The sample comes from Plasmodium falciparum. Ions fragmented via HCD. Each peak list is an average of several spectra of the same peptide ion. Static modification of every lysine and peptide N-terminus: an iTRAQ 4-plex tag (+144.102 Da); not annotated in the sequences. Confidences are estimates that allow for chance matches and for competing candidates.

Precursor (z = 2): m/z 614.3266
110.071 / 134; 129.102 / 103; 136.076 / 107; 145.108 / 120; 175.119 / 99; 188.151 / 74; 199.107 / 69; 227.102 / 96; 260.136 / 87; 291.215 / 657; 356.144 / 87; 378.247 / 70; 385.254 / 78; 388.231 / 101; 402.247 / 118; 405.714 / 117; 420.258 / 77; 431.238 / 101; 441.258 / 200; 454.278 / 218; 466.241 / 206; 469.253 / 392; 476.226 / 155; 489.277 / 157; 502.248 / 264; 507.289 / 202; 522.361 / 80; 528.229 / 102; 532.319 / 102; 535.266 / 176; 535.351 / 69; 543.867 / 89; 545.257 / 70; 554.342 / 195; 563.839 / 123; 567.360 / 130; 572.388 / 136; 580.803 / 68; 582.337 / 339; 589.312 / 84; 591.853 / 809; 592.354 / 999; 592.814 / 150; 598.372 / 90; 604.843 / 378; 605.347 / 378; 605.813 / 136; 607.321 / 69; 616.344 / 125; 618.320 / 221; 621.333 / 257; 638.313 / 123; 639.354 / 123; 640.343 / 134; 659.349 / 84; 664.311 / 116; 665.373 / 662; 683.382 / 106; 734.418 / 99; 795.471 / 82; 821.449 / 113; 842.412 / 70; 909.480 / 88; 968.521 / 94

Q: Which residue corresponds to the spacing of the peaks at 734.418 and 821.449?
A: The residue matching the gap of 87.031 is serine (S), residue mass 87.032.

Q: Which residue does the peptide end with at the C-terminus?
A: The residue is lysine (K).

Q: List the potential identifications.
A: DFSLNSEK - near certain

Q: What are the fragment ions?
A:
| m/z | ion |
|---|---|
| 291.215 | y1+ |
| 621.333 | y4+ |
| 466.241 | a3+ |
| 507.289 | y3+ |
| 489.277 | y3-H2O+ |
| 476.226 | b3-H2O+ |
| 605.813 | precursor-NH3++ |
| 145.108 | intact tag |
| 402.247 | y2-H2O+ |
| 821.449 | y6+ |
| 734.418 | y5+ |
| 968.521 | y7+ |
| 260.136 | b1+ |
| 589.312 | b4-H2O+ |
| 420.258 | y2+ |
| 607.321 | b4+ |

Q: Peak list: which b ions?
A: b1 and b4.

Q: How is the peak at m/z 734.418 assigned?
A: What appears at m/z 734.418 is y5+, namely the last 5 residues (LNSEK), charge 1+.

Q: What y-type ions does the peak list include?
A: y1, y2, y3, y4, y5, y6 and y7.